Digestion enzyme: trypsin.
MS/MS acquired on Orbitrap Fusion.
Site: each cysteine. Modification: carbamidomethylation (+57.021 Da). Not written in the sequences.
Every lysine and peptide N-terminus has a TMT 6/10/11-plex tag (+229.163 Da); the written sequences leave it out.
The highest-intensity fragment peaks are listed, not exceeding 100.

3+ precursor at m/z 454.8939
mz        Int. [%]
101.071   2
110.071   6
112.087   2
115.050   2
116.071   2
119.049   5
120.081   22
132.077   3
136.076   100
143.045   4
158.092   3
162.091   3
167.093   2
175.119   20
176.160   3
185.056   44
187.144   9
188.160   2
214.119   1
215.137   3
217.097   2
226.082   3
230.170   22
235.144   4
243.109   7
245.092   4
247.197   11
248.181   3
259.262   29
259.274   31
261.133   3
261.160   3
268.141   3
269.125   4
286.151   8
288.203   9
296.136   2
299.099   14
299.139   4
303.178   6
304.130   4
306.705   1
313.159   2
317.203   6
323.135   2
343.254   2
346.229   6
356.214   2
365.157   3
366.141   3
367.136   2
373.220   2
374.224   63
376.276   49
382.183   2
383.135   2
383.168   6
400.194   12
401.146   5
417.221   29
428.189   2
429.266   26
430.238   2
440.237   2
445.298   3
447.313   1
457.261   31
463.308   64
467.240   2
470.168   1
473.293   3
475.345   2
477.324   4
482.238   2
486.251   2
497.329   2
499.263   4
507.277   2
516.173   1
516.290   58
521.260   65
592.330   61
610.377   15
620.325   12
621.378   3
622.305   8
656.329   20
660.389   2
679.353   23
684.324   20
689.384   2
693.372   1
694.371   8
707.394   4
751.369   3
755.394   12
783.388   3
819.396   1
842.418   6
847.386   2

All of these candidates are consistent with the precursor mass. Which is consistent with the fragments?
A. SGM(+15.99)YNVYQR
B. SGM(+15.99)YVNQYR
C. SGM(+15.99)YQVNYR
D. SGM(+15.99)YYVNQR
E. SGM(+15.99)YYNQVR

D; SGM(+15.99)YYVNQR.

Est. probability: 99%
Ions assigned: 175.12 (y1 +R), 303.18 (y2 +Q), 417.22 (y3 +N), 516.29 (y4 +V), 679.35 (y5 +Y), 842.42 (y6 +Y), 317.20 (b1 +S), 374.22 (b2 +G), 521.26 (b3 +M(+15.99)), 684.32 (b4 +Y), 847.39 (b5 +Y), 158.09 (y1-NH3), 286.15 (y2-NH3), 400.19 (y3-NH3), 499.26 (y4-NH3), 356.21 (b2-H2O), 457.26 (b3-CH4SO), 620.33 (b4-CH4SO), 783.39 (b5-CH4SO), 346.23 (a2), 656.33 (a4), 819.40 (a5), 101.07 (Q immonium), 112.09 (R-NH3 immonium), 136.08 (Y immonium), 230.17 (intact tag)